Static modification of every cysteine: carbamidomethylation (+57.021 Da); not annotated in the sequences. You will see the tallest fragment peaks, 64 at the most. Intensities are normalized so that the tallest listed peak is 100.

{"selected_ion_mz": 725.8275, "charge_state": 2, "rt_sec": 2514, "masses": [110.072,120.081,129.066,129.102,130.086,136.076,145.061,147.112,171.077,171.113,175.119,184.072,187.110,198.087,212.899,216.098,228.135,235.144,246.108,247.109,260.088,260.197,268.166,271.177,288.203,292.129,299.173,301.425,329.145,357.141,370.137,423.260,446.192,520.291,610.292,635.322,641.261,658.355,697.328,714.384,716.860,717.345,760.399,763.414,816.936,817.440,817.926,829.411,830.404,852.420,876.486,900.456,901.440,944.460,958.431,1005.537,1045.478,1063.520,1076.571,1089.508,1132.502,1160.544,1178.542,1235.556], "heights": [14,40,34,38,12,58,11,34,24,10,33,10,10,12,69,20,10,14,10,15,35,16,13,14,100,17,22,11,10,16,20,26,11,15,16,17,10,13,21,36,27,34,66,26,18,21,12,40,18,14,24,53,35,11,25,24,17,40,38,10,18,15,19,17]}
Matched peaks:
147.112 → y1
260.197 → y2
423.260 → y3
714.384 → y5
829.411 → y6
900.456 → y7
1063.520 → y8
1178.542 → y9
1235.556 → y10
697.328 → y12++
129.066 → b2
216.098 → b3
129.102 → y1-H2O
130.086 → y1-NH3
1160.544 → y9-H2O
198.087 → b3-H2O
370.137 → b5-H2O
260.088 → int(SGD)
136.076 → immonium Y
ID: GASGDYADYQYLK [0.99]
Elemental formula: C65H91N15O23
Precursor mass error: -0.5 ppm
Taxon: Danio rerio
Order not shown by the fragments: Y9-Q10

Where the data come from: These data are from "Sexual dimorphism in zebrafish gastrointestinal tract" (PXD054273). The specimen is from Danio rerio. Conditions of this sample: material: gastrointestinal tract. Proteolysis: trypsin. Fragmentation: HCD; instrument: Q Exactive HF.